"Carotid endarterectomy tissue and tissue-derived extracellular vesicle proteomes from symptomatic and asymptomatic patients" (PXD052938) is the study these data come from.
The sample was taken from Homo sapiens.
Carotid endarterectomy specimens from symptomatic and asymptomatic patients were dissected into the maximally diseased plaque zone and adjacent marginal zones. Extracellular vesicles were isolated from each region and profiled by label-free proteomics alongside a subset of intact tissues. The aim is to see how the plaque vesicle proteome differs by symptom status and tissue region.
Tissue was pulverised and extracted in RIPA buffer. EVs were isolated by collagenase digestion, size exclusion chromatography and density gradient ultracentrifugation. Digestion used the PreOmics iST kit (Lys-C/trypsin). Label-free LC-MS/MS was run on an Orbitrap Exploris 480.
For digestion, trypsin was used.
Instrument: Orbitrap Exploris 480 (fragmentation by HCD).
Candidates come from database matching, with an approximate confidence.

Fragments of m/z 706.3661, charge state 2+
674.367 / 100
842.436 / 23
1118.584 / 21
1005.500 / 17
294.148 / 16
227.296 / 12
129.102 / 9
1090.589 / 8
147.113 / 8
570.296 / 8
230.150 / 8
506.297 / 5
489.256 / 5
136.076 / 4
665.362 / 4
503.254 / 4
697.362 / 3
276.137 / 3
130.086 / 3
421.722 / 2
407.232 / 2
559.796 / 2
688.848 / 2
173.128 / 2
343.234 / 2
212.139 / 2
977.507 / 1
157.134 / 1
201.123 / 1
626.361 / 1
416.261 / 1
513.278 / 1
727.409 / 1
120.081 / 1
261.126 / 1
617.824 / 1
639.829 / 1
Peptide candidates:
1. LAGRDLTDYLM[+15.9949]K - 0.99
Modified residues: oxidation on M11
Molecular formula: C61H102N16O20S
Calculated monoisotopic mass: 1410.7177 Da
Mass error: -0.0 ppm
Intensity explained: 89%
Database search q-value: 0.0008
Order not fixed by the main ion series: L1-D5
Assigned peaks: {"p-CH4SO++": 674.367, "b8": 842.436, "b10": 1118.584, "b9": 1005.500, "y2": 294.148, "y1-H2O": 129.102, "a10": 1090.589, "y1": 147.113, "y4": 570.296, "y2-CH4SO": 230.150, "y4-CH4SO": 506.297, "Imm-Y": 136.076, "b9++": 503.254, "p-H2O++": 697.362, "y2-H2O": 276.137, "y1-NH3": 130.086, "b8++": 421.722, "y3": 407.232, "b10++": 559.796, "y3-CH4SO": 343.234, "a9": 977.507, "a2": 157.134, "b6": 626.361, "b5": 513.278, "b7": 727.409, "internal LM[+15.9949]": 261.126}